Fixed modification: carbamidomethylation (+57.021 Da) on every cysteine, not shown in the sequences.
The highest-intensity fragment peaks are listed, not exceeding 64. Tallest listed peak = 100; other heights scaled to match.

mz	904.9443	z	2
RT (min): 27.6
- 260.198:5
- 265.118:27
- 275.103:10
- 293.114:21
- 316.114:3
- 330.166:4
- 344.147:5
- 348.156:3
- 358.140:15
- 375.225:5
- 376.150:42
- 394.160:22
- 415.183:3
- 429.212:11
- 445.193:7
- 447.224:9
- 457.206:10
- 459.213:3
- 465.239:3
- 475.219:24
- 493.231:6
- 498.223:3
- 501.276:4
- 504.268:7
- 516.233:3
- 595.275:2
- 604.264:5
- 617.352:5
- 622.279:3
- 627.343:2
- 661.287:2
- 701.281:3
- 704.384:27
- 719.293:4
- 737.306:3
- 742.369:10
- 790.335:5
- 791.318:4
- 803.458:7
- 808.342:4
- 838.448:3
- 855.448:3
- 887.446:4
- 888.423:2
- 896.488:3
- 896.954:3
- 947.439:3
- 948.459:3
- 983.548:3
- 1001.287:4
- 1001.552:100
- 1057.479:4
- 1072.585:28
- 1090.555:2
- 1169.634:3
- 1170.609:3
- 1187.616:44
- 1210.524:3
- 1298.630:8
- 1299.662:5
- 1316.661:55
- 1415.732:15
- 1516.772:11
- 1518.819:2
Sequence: EYTVEDAPTVSLEDIK (high, 99%)
Modified residues: none
Share of listed intensity explained: 79%
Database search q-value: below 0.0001
Source protein: Transketolase (tkt, Q1CVV7)
Residues: 89-104
Species: Myxococcus xanthus
Stretches of unproven order: E1-Y2, P8-T9, I15-K16
Assignments:
- 260.198:5 "y2"
- 265.118:27 "a2"
- 275.103:10 "b2-H2O"
- 293.114:21 "b2"
- 316.114:3 "int. EDA"
- 330.166:4 "int. TVE"
- 344.147:5 "int. VED"
- 348.156:3 "?"
- 358.140:15 "?"
- 375.225:5 "y3"
- 376.150:42 "b3-H2O"
- 394.160:22 "b3"
- 415.183:3 "int. VEDA"
- 429.212:11 "?"
- 445.193:7 "int. TVED"
- 447.224:9 "?"
- 457.206:10 "?"
- 459.213:3 "?"
- 465.239:3 "a4"
- 475.219:24 "b4-H2O"
- 493.231:6 "b4"
- 498.223:3 "?"
- 501.276:4 "y9++"
- 504.268:7 "y4"
- 516.233:3 "?"
- 595.275:2 "?"
- 604.264:5 "b5-H2O"
- 617.352:5 "y5"
- 622.279:3 "b5"
- 627.343:2 "?"
- 661.287:2 "?"
- 701.281:3 "?"
- 704.384:27 "y6"
- 719.293:4 "b6-H2O"
- 737.306:3 "b6"
- 742.369:10 "?"
- 790.335:5 "b7-H2O"
- 791.318:4 "?"
- 803.458:7 "y7"
- 808.342:4 "b7"
- 838.448:3 "?"
- 855.448:3 "?"
- 887.446:4 "?"
- 888.423:2 "?"
- 896.488:3 "?"
- 896.954:3 "?"
- 947.439:3 "?"
- 948.459:3 "?"
- 983.548:3 "y9-H2O"
- 1001.287:4 "?"
- 1001.552:100 "y9"
- 1057.479:4 "?"
- 1072.585:28 "y10"
- 1090.555:2 "?"
- 1169.634:3 "?"
- 1170.609:3 "?"
- 1187.616:44 "y11"
- 1210.524:3 "?"
- 1298.630:8 "?"
- 1299.662:5 "?"
- 1316.661:55 "y12"
- 1415.732:15 "y13"
- 1516.772:11 "y14"
- 1518.819:2 "?"

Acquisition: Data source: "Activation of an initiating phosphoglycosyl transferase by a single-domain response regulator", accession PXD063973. Origin (species): Myxococcus xanthus DK 1622. Sample details: strain: DK1622 background; material: cells. Protein cleavage by trypsin. Tandem mass spectra were obtained on Orbitrap Exploris 480 by means of HCD fragmentation.